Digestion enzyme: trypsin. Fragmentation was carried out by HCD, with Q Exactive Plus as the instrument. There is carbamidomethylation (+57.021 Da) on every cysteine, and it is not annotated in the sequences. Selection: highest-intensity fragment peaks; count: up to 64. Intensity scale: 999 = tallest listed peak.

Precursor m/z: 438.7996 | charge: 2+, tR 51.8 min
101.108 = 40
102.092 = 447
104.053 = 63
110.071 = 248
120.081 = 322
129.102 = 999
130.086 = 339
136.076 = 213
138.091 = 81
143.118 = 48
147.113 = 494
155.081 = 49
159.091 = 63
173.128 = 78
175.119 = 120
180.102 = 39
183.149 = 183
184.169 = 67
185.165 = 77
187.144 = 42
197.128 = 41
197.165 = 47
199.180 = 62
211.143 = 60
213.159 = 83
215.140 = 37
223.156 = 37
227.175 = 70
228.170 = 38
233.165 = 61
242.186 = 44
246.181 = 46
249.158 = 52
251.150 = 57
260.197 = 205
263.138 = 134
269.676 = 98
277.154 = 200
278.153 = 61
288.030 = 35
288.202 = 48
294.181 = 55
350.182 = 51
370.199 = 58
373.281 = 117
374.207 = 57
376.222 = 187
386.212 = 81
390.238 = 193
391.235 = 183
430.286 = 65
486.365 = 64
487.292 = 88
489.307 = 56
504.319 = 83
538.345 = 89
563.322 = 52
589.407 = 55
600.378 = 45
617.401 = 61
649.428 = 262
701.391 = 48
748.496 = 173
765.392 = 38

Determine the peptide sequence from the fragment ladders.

The precursor ion (m/z 438.7996, charge 2+) has a neutral mass of 875.585 Da.

y ions in order from the C-terminus, measured from water plus a proton (19.018):
y1 147.113: +128.095 = K
y2 260.197: +113.084 = L/I
y3 373.281: +113.084 = L/I
y4 486.365: +113.084 = L/I
y5 649.428: +163.063 = Y
y6 748.496: +99.068 = V
Last y ion to MH+: 128.10 = K

b series, N-terminal residue first, counted from a proton (1.007):
b2 228.170: +227.163 = possibly K + V
b3 391.235: +163.065 = Y
b4 504.319: +113.084 = L/I
b5 617.401: +113.082 = L/I
MH+ less water exceeds the last b ion by 241.18, corresponding to possibly K + L/I

Match: KVYLLLK, calculated mass 875.584 Da. These steps cannot tell L from I.

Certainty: almost certain, 99%
Identified fragments:
a1: 101.108
y1-H2O: 129.102
y1-NH3: 130.086
immonium Y: 136.076
y1: 147.113
b2-NH3: 211.143
b2: 228.170
y2-H2O: 242.186
y2: 260.197
y3: 373.281
b3-NH3: 374.207
int VYL: 376.222
int YLL: 390.238
b3: 391.235
parent-NH3++: 430.286
y4: 486.365
b4-NH3: 487.292
int VYLL: 489.307
b4: 504.319
a5: 589.407
b5-NH3: 600.378
b5: 617.401
y5: 649.428
y6: 748.496